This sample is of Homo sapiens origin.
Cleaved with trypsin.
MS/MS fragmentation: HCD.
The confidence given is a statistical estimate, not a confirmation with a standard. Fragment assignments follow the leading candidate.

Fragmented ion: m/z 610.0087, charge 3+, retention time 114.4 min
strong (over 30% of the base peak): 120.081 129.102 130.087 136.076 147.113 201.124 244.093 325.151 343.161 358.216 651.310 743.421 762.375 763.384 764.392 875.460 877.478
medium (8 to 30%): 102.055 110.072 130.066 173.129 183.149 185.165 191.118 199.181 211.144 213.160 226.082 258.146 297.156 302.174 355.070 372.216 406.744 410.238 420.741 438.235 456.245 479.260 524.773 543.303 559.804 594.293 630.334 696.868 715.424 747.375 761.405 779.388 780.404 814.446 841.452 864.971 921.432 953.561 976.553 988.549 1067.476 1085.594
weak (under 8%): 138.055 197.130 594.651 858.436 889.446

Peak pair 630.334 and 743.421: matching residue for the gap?
Measured gap 113.087 versus residue mass 113.084: a match to leucine or isoleucine (L/I).

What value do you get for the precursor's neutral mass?
Mass (neutral) 1827.004 Da, computed as (m/z − 1.00728) × 3.

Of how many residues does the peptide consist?
The peptide is 15 residues long.

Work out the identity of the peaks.
147.113 -> y1, 762.375 -> y6, 875.460 -> y7, 438.235 -> y7^2, 988.549 -> y8, 1085.594 -> y9, 543.303 -> y9^2, 814.446 -> y13^2, 864.971 -> y14^2, 201.124 -> b2, 630.334 -> b5, 743.421 -> b6, 372.216 -> b6^2, 420.741 -> b7^2, 953.561 -> b8, 841.452 -> b14^2, 129.102 -> y1-H2O, 130.087 -> y1-NH3, 858.436 -> y7-NH3, 173.129 -> a2, 715.424 -> a6, 102.055 -> imm. E

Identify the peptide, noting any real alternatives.
1. VTSRWIPLINERTDK (99%)

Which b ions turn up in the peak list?
b2, b5, b6, b7, b8 and b14.

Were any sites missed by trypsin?
2 found, after R4 and R12.

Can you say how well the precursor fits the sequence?
Calculation gives m/z 610.0074, hence an error of +2.2 ppm.